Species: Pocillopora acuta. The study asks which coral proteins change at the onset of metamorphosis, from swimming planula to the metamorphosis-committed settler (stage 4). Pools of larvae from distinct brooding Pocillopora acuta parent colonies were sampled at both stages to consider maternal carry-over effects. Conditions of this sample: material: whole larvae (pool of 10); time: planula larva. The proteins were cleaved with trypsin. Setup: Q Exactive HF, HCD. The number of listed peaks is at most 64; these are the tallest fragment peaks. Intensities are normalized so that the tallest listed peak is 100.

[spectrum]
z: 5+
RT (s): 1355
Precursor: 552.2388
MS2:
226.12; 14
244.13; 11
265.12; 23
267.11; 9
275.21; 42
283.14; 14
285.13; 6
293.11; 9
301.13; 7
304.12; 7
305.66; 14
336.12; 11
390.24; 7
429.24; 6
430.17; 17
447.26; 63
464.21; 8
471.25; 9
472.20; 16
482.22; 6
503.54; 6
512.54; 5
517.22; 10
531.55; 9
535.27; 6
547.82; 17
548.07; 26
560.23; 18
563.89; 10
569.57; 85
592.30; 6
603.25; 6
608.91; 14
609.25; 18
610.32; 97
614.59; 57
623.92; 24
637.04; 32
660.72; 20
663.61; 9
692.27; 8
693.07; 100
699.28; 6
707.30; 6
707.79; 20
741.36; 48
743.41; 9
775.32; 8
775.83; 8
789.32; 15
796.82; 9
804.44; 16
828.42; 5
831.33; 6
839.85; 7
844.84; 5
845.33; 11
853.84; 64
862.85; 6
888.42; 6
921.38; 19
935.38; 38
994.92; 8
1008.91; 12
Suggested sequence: YEHFDKGDYQDHGNYFMYGDKK, probability 0.99
Chemical formula: C125H165N31O39S | Theoretical neutral mass: 2756.1602 Da | Explained intensity: 54% | Backbone bonds with an ion: 12 of 21 | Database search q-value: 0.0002
What each peak is:
610.32  y(5)
569.57  b(14)+++
853.84  b(14)++
447.26  y(4)
741.36  y(6)
275.21  y(2)
935.38  b(15)++
623.92  b(15)+++
265.12  a(2)
430.17  b(3)
472.20  HGNY internal
305.66  y(5)++
1008.91  b(16)++
336.12  GDY internal
845.33  b(14)-NH3++
244.13  DK internal
531.55  b(13)+++
293.11  b(2)
796.82  b(13)++
692.27  b(5)
464.21  KGDY internal
390.24  y(3)
592.30  y(5)-H2O
429.24  y(4)-H2O
285.13  HF internal
844.84  b(14)-H2O++
512.54  b(12)+++